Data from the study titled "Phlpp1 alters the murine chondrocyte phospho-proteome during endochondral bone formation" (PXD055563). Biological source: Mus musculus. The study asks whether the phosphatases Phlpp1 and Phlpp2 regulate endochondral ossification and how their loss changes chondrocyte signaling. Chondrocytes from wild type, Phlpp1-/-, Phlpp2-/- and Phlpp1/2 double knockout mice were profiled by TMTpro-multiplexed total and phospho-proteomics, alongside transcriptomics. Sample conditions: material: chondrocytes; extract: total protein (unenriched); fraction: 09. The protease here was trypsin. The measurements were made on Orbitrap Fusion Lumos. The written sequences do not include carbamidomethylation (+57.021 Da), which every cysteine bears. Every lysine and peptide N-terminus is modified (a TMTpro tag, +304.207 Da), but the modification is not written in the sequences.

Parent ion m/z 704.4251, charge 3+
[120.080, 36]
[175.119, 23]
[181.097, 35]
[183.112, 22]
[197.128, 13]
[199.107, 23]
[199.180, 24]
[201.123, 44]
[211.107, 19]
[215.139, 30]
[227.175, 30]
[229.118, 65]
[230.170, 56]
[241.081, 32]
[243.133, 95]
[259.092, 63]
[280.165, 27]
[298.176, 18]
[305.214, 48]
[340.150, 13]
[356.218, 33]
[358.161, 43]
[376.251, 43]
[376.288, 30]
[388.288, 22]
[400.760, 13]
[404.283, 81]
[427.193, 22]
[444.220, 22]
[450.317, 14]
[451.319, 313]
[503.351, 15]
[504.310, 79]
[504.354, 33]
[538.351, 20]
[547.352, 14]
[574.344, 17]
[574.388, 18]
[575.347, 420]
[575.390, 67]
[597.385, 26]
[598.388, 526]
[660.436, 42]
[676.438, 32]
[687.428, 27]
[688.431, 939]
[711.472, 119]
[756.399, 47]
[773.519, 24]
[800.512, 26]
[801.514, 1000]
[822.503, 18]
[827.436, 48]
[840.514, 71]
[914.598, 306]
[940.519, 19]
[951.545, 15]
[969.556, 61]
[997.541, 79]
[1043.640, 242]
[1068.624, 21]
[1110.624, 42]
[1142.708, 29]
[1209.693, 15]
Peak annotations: 451.319 is y1 +K | 598.388 is y2 +F | 711.472 is y3 +I | 840.514 is y4 +E | 969.556 is y5 +E | 1068.624 is y6 +V | 376.251 is b1 +A | 504.310 is b2 +Q | 575.347 is b3 +A | 688.431 is b4 +L | 801.514 is b5 +L | 914.598 is b6 +L | 1043.640 is b7 +E | 1142.708 is b8 +V | 822.503 is y4-H2O | 951.545 is y5-H2O | 547.352 is a3 | 660.436 is a4 | 773.519 is a5 | 199.180 is LL-CO internal | 201.123 is EV-CO internal | 211.107 is EV-H2O internal | 215.139 is LE-CO internal | 227.175 is LL internal | 229.118 is EV internal | 241.081 is EE-H2O internal | 243.133 is LE internal | 259.092 is EE internal | 340.150 is EVE-H2O internal | 356.218 is LLE internal | 358.161 is EVE internal | 120.080 is immonium F | 305.214 is cleaved tag
Candidate sequences: {"AQALLLEVEEIFK": "99%"}
Precursor error: -0.0 ppm
Bonds covered: 12 of 12
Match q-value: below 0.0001
Protein: Ectonucleoside triphosphate diphosphohydrolase 5 (Entpd5, Q9WUZ9)
Position in protein: 140-152